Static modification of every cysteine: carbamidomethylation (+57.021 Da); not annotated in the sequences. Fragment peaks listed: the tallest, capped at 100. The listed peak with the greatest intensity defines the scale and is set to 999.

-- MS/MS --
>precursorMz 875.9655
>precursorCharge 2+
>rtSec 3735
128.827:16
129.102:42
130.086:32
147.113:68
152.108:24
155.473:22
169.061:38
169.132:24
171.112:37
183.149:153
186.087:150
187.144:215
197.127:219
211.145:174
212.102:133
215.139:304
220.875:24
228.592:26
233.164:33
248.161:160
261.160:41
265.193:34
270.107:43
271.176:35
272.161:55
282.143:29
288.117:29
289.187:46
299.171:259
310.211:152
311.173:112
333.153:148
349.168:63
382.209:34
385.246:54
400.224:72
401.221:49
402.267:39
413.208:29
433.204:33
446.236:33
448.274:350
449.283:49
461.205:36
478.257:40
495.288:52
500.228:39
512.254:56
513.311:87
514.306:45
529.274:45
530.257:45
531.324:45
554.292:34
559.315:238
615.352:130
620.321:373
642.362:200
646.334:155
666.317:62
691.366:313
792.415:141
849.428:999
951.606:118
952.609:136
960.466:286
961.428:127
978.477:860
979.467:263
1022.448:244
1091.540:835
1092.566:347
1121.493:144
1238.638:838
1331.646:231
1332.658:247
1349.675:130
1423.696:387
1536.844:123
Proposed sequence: LTLGQFLEGTAGDSLTK (confident, 99%)
Monoisotopic mass: 1749.9149 Da | Explained intensity: 64% | Cleavages seen: 13 of 16 | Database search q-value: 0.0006 | Order not fixed by the main ion series: L1-T2, G12-D13, S14-L15
Peaks accounted for:
m/z 849.428: y9
m/z 978.477: y10
m/z 1238.638: y12
m/z 1091.540: y11
m/z 1423.696: y14
m/z 620.321: y6
m/z 448.274: y4
m/z 691.366: y7
m/z 215.139: b2
m/z 960.466: y10-H2O
m/z 299.171: LGQ internal
m/z 197.127: b2-H2O
m/z 187.144: a2
m/z 642.362: b6-H2O
m/z 248.161: y2
m/z 310.211: b3-H2O
m/z 186.087: GQ internal
m/z 792.415: y8
m/z 1349.675: y13-NH3
m/z 513.311: b5
m/z 147.113: y1
m/z 272.161: TLG internal
m/z 385.246: b4
m/z 495.288: b5-H2O
m/z 270.107: EGT-H2O internal
m/z 129.102: y1-H2O
m/z 261.160: FL internal
m/z 171.112: LG internal
m/z 233.164: FL-CO internal
m/z 130.086: y1-NH3
m/z 288.117: EGT internal

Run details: The specimen is from Mus musculus. The study asks which proteins on plasma-derived exosomes may relate to exosome clearance, which is delayed in mice lacking macrophages. Exosomes from the plasma of macrophage-depleted mice and of untreated control mice were compared by proteomics, with three samples per group. The sample: material: plasma-derived exosomes; treatment: untreated. Digestion protease: trypsin. MS instrument: Q Exactive.